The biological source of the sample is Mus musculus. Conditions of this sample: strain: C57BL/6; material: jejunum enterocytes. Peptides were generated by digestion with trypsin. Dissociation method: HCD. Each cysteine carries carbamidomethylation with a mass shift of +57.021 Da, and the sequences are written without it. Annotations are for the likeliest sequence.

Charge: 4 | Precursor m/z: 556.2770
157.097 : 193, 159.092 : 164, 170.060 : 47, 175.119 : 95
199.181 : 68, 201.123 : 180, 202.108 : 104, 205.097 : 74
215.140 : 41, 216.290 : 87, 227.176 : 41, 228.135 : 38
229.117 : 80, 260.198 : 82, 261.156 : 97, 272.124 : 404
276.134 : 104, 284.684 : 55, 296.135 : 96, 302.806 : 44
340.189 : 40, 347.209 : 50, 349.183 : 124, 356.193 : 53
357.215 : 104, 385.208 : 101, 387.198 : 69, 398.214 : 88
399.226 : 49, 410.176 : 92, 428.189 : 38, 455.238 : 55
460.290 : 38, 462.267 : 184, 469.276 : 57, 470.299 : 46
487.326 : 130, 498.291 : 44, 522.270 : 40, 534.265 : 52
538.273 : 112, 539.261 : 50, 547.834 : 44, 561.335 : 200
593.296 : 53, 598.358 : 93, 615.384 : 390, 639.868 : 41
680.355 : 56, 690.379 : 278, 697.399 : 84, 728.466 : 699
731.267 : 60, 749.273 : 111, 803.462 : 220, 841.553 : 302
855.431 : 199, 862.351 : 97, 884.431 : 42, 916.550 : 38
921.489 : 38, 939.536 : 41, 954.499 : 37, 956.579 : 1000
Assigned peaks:
m/z 159.092: Imm-W
m/z 205.097: b2
m/z 261.156: y2
m/z 276.134: b3
m/z 398.214: y3
m/z 455.238: y4
m/z 522.270: b5
m/z 538.273: y5-H2O
m/z 539.261: y5-NH3
m/z 593.296: y12++
m/z 855.431: y8
m/z 954.499: y9
Putative IDs:
- FGAVFLWDTGSSVGEITGHNK - 0.90
Molecular formula: C101H148N26O31 | Theoretical neutral mass: 2221.0804 Da | Intensity explained: 14% | Backbone bonds with an ion: 9 of 20 | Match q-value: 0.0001 | Source protein: WD repeat-containing protein 1 (Wdr1, O88342) | Residues: 127-147 | Precursor neutral mass: 2221.079 Da
Apparently also in the isolation window: GVDLLQNLIK [z=2] - b2 157.097, y2 260.198, b3 272.124, b4 385.208, y4 487.326, b5 498.291, y5 615.384, y6 728.466, y7 841.553, y8 956.579